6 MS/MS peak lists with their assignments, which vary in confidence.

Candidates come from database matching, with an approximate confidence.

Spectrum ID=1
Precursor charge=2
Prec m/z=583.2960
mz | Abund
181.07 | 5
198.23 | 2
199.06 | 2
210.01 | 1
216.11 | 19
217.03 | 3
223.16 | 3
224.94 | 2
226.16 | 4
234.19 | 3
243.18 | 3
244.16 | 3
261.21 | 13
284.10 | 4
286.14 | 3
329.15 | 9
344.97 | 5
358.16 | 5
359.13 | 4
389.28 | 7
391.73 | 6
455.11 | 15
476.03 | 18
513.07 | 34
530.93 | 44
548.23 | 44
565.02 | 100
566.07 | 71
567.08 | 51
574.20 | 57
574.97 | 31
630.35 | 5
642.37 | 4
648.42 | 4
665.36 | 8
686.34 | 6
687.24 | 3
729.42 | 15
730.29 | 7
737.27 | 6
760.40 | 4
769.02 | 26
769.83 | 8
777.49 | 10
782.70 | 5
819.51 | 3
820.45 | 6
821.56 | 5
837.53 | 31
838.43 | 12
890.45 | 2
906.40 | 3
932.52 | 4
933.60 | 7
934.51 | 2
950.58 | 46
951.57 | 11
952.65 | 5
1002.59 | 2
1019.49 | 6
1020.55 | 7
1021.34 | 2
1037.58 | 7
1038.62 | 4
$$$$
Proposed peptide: SQLD[Carbamidomethyl]EFKNK (likely)
Peaks accounted for: 199.06 (b2-17), 216.11 (b2), 243.18 (y2-18), 261.21 (y2), 329.15 (b3), 389.28 (y3), 476.03 (y7(2+)), 530.93 (y8-18(2+)), 574.20 (prec-18(2+)), 630.35 (b5), 648.42 (y5-17), 665.36 (y5), 760.40 (b6-17), 777.49 (b6), 819.51 (y6-18), 820.45 (y6-17), 837.53 (y6), 838.43 (y6 M+1), 932.52 (y7-18), 933.60 (y7-17), 934.51 (y7-17 M+1), 950.58 (y7), 951.57 (y7 M+1), 1002.59 (b8-17), 1019.49 (b8)

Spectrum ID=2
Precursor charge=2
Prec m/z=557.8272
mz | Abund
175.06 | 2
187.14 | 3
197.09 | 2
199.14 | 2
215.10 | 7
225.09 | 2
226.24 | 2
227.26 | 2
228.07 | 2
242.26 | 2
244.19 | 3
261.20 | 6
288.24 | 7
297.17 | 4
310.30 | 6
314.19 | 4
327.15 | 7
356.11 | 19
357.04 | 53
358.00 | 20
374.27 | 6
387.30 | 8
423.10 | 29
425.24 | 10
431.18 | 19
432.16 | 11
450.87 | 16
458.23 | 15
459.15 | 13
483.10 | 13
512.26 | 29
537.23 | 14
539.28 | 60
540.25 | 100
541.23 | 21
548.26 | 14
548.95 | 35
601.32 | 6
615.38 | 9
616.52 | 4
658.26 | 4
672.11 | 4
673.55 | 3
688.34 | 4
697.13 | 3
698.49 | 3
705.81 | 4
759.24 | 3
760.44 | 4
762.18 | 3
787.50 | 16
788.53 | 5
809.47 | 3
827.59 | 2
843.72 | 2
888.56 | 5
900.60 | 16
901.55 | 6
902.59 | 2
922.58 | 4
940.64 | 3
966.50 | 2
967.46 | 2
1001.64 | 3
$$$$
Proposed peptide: LTIDD[Carbamidomethyl]IVLR (likely); alternatively LTID[Carbamidomethyl]DIVLR (long shot)
Peaks accounted for, taking the likeliest candidate: 175.06 (y1), 187.14 (a2), 197.09 (b2-18), 215.10 (b2), 288.24 (y2), 310.30 (b3-18), 387.30 (y3), 425.24 (b4-18), 450.87 (y7(2+)), 548.95 (prec-18(2+)), 615.38 (b5), 616.52 (b5 M+1), 787.50 (y6), 788.53 (y6 M+1), 809.47 (b7-18), 827.59 (b7), 900.60 (y7), 901.55 (y7 M+1), 922.58 (b8-18), 940.64 (b8), 1001.64 (y8)

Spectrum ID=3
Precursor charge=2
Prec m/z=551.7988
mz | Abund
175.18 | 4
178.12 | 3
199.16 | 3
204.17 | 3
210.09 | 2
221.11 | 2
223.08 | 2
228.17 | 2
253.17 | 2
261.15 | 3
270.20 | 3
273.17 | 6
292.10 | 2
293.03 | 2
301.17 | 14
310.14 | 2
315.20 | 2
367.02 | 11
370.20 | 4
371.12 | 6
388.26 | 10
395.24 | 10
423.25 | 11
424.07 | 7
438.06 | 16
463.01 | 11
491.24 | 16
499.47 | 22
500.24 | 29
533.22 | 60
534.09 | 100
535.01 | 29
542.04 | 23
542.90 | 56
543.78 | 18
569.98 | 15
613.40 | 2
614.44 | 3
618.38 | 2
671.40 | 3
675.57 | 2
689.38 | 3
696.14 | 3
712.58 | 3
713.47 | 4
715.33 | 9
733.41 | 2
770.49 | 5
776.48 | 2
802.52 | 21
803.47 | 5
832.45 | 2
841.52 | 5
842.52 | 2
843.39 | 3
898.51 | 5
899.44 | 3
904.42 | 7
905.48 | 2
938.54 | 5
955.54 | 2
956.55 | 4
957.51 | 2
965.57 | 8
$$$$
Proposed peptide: HYLED[Carbamidomethyl]KLK (toss-up); alternatively HYLE[Carbamidomethyl]DKLK (long shot)
Peaks accounted for, taking the likeliest candidate: 273.17 (a2), 301.17 (b2), 388.26 (y3), 542.90 (prec-18(2+)), 671.40 (y5-18), 689.38 (y5), 715.33 (b5), 802.52 (y6), 803.47 (y6 M+1), 843.39 (b6), 938.54 (b7-18), 956.55 (b7), 957.51 (b7 M+1), 965.57 (y7)

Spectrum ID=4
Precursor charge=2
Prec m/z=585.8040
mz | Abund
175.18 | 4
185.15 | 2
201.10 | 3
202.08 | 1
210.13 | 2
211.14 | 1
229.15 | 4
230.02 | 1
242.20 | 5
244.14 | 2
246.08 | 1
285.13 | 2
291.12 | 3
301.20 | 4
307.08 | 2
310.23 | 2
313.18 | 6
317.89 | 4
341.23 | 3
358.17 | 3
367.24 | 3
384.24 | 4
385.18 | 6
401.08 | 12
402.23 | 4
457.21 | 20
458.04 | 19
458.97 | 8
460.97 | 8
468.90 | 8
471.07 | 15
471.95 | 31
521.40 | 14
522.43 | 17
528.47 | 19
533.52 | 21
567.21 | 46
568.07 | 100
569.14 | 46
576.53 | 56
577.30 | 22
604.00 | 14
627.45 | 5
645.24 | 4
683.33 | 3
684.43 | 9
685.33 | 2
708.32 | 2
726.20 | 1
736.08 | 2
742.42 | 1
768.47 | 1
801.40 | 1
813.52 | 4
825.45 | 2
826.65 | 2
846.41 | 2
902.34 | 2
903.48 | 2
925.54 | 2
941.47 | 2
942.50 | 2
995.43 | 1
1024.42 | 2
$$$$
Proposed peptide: DLEEGPTK[Carbamidomethyl]PK (likely)
Peaks accounted for: 201.10 (a2), 229.15 (b2), 358.17 (b3), 471.95 (y8(2+)), 528.47 (y9(2+)), 576.53 (prec-18(2+)), 627.45 (y5), 684.43 (y6), 685.33 (y6 M+1), 813.52 (y7)

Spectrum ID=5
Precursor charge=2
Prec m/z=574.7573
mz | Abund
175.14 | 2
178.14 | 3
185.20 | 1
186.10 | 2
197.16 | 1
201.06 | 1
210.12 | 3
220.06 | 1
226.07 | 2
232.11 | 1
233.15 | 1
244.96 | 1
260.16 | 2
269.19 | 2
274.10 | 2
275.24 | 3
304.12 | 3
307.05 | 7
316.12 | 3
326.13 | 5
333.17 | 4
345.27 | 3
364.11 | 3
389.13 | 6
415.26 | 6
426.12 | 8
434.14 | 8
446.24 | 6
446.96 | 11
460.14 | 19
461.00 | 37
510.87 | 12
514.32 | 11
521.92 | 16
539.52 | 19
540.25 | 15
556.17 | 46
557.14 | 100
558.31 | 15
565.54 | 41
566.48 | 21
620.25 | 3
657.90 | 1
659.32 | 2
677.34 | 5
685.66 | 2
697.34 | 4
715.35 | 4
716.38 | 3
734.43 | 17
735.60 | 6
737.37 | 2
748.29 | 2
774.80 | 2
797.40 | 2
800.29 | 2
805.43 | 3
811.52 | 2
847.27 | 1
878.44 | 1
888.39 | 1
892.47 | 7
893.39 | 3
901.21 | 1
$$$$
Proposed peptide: AGGASAGGWGS[Formyl]SR (toss-up); alternatively AGGASAGGWGSS[Formyl]R (long shot)
Peaks accounted for, taking the likeliest candidate: 316.12 (a5), 326.13 (b5-18), 415.26 (b6), 434.14 (y4), 446.96 (y9(2+)), 510.87 (y11(2+)), 539.52 (y12(2+)), 565.54 (prec-18(2+)), 620.25 (y5), 677.34 (y6), 697.34 (b9-18), 715.35 (b9), 734.43 (y7), 735.60 (y7 M+1), 805.43 (y8), 892.47 (y9), 893.39 (y9 M+1)

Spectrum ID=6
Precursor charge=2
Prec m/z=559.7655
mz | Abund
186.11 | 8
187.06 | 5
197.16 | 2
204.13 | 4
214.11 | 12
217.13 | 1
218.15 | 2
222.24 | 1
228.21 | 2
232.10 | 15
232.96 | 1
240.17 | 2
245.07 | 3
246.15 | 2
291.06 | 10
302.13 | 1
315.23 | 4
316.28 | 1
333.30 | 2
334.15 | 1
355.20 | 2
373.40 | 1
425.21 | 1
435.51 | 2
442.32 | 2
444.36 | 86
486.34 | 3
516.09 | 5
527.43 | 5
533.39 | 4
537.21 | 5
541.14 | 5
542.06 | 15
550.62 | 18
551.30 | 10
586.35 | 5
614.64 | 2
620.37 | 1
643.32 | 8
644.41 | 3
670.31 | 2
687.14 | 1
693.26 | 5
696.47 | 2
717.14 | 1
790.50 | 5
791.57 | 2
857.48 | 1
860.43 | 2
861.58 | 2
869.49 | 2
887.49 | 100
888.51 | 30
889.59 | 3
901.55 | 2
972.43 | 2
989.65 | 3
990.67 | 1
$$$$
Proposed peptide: [Carbamidomethyl]-SSPFGGSSHAK (toss-up)
Peaks accounted for: 204.13 (a2), 214.11 (b2-18), 218.15 (y2), 232.10 (b2), 442.32 (y4), 444.36 (y9(2+)), 533.39 (b5), 550.62 (prec-18(2+)), 586.35 (y6), 643.32 (y7), 644.41 (y7 M+1), 790.50 (y8), 791.57 (y8 M+1), 869.49 (y9-18), 887.49 (y9), 888.51 (y9 M+1), 972.43 (b10)

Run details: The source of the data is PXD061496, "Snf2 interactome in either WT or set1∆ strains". Biological source: Saccharomyces cerevisiae. The protease used was trypsin. The data come from Orbitrap Fusion. Fragment m/z values are accurate only to about 0.5.